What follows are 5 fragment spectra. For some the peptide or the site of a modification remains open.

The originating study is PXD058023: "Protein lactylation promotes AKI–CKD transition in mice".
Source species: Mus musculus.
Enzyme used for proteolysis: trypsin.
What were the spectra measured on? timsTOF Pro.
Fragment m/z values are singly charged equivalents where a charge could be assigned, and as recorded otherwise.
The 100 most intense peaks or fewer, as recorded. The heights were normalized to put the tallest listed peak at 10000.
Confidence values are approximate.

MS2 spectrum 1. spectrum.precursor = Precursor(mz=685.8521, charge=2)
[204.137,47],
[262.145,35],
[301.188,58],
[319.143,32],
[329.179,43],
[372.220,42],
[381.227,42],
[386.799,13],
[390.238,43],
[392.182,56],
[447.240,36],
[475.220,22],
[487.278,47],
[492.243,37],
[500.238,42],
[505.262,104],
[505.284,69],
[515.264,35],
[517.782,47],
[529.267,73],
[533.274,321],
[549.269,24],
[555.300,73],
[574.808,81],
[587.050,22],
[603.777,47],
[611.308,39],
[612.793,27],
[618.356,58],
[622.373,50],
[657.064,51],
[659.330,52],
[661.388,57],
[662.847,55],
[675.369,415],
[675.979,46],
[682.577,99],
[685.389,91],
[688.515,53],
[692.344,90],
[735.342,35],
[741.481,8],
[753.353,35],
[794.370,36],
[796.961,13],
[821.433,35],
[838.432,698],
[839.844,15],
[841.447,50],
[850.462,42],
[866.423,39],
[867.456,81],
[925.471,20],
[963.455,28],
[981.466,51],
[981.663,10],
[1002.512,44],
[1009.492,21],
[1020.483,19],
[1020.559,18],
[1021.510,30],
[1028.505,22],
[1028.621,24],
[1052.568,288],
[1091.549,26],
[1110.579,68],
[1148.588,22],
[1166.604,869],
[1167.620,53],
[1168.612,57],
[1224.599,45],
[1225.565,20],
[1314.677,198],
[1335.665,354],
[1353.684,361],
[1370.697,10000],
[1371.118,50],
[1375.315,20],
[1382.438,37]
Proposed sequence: GFGGK(hib)YGIDKDK
Certainty: 0.40
Not ruled out: none of these, 0.60
Peak assignments: b4+ (319.143), y6-H2O++ (329.179), y3+ (390.238), y4+ (505.262), b5-H2O+ (515.264), y8-H2O++ (517.782), b5+ (533.274), y9++ (555.300), y10-H2O++ (574.808), y6+ (675.369), b7-H2O+ (735.342), b7+ (753.353), y7+ (838.432), b9-H2O+ (963.455), b9+ (981.466), y8+ (1052.568), b10-H2O+ (1091.549), y10-H2O+ (1148.588), y10+ (1166.604), b11+ (1224.599), prec+ (1370.697)

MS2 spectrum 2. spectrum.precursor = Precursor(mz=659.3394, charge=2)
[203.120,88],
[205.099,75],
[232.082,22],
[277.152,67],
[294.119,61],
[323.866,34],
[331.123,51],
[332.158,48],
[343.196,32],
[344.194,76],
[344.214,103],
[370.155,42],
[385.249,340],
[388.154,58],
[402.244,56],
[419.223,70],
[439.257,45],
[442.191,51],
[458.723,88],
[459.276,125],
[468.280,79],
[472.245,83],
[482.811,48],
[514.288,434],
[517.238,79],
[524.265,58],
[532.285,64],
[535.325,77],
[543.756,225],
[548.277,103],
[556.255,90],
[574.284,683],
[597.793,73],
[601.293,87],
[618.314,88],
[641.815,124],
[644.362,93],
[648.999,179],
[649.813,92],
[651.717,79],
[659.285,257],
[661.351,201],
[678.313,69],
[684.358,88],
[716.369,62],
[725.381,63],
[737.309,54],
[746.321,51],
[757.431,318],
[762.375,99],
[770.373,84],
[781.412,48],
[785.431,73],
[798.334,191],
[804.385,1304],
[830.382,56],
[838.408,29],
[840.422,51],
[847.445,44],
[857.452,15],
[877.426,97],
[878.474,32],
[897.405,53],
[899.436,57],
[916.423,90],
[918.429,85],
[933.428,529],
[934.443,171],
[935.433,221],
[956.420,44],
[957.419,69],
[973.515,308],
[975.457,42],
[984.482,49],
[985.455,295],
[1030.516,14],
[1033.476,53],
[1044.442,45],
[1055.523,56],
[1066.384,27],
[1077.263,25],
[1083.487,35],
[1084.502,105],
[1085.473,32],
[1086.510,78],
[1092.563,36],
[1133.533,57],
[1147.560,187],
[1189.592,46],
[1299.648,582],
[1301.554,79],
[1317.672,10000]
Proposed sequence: AVK(hib)EGESELNR
Certainty: 0.40
Not ruled out: none of these, 0.60
Peak assignments: b5-H2O++ (277.152), b3+ (385.249), y3+ (402.244), b4+ (514.288), y9++ (574.284), y5-NH3+ (601.293), y7+ (804.385), b8+ (916.423), y8+ (933.428), y9+ (1147.560), prec+ (1317.672)

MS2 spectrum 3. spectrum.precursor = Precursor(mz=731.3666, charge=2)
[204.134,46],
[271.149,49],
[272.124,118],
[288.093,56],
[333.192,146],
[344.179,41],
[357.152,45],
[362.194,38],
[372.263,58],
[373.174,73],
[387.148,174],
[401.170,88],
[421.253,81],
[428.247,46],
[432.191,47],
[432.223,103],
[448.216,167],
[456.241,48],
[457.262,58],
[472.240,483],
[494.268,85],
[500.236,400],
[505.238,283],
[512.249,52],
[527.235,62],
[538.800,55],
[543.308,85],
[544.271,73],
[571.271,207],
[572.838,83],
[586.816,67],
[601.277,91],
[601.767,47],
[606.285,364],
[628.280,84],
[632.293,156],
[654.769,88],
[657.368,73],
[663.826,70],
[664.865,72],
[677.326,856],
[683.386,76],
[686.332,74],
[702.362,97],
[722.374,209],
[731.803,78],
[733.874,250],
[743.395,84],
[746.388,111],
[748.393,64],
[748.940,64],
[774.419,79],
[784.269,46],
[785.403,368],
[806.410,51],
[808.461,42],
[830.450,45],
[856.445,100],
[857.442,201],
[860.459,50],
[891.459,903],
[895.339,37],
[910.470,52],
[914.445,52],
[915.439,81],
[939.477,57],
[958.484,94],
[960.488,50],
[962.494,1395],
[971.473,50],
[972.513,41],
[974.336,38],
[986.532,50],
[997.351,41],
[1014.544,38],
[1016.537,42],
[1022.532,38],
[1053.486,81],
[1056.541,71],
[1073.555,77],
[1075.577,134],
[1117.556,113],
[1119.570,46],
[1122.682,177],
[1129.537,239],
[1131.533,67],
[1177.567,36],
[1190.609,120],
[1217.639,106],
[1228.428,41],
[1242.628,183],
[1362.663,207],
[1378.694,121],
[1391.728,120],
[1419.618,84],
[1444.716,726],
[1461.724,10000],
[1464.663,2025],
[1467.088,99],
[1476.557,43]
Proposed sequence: VGDDIAK(hib)ATGDWK
Certainty: 0.90
Not ruled out: nothing close
Peak assignments: b3+ (272.124), y2+ (333.192), b4+ (387.148), y3+ (448.216), a5+ (472.240), b5+ (500.236), y4+ (505.238), b6+ (571.271), y5+ (606.285), y6+ (677.326), b7+ (785.403), b8+ (856.445), y7+ (891.459), b9-H2O+ (939.477), y8+ (962.494), y9+ (1075.577), b11+ (1129.537), y10+ (1190.609), y12+ (1362.663), prec+ (1461.724)

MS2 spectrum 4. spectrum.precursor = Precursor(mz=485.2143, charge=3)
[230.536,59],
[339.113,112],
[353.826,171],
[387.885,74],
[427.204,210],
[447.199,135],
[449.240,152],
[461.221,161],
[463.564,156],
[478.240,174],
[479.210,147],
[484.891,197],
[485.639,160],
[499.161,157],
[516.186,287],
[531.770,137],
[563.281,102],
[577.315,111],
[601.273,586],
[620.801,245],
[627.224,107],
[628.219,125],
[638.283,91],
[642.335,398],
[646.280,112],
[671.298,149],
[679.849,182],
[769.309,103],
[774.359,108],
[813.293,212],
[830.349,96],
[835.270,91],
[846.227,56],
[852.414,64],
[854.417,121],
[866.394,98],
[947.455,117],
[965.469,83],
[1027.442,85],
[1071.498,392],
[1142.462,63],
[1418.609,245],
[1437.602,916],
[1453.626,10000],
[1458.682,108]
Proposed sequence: DHMDQWK(hib)DHR
Certainty: 0.40
Not ruled out: none of these, 0.60
Peak assignments: y3+ (427.204), y6++ (478.240), prec-H2O+++ (479.210), b4+ (499.161), y8++ (601.273), b5+ (627.224), b6+ (813.293), b8+ (1142.462), prec+ (1453.626)

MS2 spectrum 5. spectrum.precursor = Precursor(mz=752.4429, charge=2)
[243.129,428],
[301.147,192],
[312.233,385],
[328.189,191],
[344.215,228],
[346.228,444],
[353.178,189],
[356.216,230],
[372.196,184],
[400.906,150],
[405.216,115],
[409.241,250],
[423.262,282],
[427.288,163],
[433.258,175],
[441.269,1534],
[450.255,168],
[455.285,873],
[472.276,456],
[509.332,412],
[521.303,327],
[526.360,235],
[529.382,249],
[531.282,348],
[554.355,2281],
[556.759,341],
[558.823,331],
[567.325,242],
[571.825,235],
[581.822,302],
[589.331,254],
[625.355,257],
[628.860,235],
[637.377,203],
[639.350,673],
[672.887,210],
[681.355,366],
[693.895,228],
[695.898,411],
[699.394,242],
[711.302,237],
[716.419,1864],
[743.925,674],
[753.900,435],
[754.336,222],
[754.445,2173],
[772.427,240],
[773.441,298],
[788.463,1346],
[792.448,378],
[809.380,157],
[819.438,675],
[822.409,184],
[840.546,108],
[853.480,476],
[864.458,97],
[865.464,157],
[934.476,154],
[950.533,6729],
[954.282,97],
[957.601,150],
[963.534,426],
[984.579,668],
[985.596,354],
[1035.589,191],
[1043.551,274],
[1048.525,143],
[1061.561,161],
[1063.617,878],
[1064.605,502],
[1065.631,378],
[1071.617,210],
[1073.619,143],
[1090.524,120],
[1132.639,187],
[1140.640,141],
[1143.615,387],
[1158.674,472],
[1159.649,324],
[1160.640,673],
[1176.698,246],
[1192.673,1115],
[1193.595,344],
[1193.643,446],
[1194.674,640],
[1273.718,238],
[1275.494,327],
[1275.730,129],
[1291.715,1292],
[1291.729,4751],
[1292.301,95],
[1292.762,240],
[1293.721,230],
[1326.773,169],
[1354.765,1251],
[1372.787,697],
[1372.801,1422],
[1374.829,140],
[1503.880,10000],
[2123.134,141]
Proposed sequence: LVVELPHPVSSK(hib)L
Certainty: 0.90
Not ruled out: nothing close
Peak assignments: b3+ (312.233), internal VVE (328.189), y2+ (346.228), b4-H2O+ (423.262), y3+ (433.258), b4+ (441.269), a5+ (526.360), b5+ (554.355), y12++ (695.898), y6-NH3+ (699.394), y6+ (716.419), prec-NH3++ (743.925), b7+ (788.463), y7+ (853.480), y8+ (950.533), b9+ (984.579), y9+ (1063.617), b10+ (1071.617), b11-H2O+ (1140.640), b11+ (1158.674), y10+ (1192.673), y11-H2O+ (1273.718), y11+ (1291.729), b12-H2O+ (1354.765), b12+ (1372.787), prec+ (1503.880)